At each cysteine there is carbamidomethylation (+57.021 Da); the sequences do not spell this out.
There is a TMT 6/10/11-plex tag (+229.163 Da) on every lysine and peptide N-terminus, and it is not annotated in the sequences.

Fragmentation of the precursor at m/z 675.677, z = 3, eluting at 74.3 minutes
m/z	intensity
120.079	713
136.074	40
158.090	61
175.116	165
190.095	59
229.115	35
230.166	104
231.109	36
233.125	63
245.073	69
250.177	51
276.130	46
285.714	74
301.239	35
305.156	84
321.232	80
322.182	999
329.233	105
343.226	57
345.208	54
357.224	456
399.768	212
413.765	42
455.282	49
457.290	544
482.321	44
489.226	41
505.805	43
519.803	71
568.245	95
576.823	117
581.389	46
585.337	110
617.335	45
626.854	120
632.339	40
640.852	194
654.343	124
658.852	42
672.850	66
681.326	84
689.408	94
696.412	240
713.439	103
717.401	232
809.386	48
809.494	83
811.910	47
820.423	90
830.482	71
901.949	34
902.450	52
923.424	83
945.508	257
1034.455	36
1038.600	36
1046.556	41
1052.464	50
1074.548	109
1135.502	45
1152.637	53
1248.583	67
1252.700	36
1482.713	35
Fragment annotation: y1 +R (175.116), y2 +F (322.182), y4 +MD (568.245), y5 +I (681.326), y6 +Q (809.386), y7 +N (923.424), y8 +E (1052.464), b2(2+) +IR (250.177), b4 +VD (713.439), b4(2+) (357.224), b5(2+) +I (413.765), b9(2+) (672.850), y1-NH3 (158.090), y2-NH3 (305.156), y8-H2O (1034.455), y9-CH4SO (1135.502), y10-CH4SO (1248.583), b2-NH3 (482.321), b3-NH3 (581.389), b4-NH3 (696.412), b5-NH3 (809.494), b7-CH4SO (1038.600), b8-CH4SO (1152.637), parent-CH4SO(3+) (654.343), int DI (229.115), immonium F (120.079), intact tag (230.166)
Leading candidate: IRVDIM[+15.9949]ENQIMDFR (near certain)
Calculated monoisotopic mass: 2024.0386 Da | Explained intensity: 54% | Cleavages seen: 10 of 13 | Protein match: Glutathione S-transferase Mu 5 (Gstm5, P48774) | Protein positions: 98-111 | Organism: Mus musculus

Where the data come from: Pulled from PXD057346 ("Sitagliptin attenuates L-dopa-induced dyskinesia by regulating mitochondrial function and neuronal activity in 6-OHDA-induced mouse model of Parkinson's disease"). Taxon: Mus musculus. Sample details: run type: fraction series; material: striatum; mixed conditions: vehicle + L-dopa and sitagliptin + L-dopa; fraction: fraction 01. The protease used was trypsin. Which instrument and fragmentation? Orbitrap Exploris 240 and HCD.